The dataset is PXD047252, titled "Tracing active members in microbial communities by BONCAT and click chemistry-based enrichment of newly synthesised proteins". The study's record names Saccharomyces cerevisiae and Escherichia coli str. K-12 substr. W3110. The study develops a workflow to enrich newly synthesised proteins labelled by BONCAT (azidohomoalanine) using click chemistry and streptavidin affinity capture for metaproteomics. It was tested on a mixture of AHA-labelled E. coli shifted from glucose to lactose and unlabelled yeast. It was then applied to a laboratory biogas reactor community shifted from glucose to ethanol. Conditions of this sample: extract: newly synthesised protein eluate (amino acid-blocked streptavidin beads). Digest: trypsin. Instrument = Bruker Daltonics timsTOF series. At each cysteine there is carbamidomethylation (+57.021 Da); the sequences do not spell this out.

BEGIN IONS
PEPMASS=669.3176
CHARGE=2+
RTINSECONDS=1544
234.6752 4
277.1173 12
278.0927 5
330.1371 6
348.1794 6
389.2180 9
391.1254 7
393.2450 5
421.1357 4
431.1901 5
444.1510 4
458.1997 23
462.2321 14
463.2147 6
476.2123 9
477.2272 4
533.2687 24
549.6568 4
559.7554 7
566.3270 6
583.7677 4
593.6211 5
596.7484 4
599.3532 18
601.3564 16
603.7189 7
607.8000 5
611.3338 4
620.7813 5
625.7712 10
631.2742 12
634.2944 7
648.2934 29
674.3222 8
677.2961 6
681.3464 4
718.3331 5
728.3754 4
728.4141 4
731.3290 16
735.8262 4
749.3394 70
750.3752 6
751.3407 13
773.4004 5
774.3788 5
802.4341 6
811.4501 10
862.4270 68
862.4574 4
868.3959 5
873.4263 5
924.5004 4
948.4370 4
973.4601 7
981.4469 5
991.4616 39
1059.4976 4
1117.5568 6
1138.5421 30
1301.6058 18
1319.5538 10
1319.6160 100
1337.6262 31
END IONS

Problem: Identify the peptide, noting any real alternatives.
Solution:
1) QAFELTDASAER, probability 99%

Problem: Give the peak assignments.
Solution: 462.2321 y4 | 533.2687 y5 | 648.2934 y6 | 749.3394 y7 | 862.4270 y8 | 991.4616 y9 | 1138.5421 y10 | 476.2123 b4 | 631.2742 y6-17 | 731.3290 y7-18 | 973.4601 y9-18 | 458.1997 b4-18 | 1337.6262 precursor | 277.1173 int(FE)

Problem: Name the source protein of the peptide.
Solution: Aconitate hydratase B (acnB, P36683, Escherichia coli), residues 591 to 602.

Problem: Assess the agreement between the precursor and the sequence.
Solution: The calculated m/z is 669.3202, so the error is -3.9 ppm.

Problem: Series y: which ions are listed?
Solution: y4, y5, y6, y7, y8, y9 and y10.